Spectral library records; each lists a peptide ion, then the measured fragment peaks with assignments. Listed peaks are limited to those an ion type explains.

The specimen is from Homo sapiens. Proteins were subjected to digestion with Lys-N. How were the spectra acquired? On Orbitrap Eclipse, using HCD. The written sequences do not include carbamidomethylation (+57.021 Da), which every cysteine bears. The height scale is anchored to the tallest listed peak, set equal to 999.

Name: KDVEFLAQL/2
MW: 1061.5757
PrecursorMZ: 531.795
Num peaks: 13
120.081 298 F immonium
132.102 440 y(1)
200.103 311 internal-AQ
242.150 376 y(2)-H2O
243.135 460 y(2)-NH3
244.130 189 b(2)
314.172 157 y(3)-NH3
454.234 136 b(4)-H2O
472.244 172 b(4)
619.302 696 b(5)
704.393 315 a(6)
732.389 999 b(6)
803.432 532 b(7)
Reliability: confident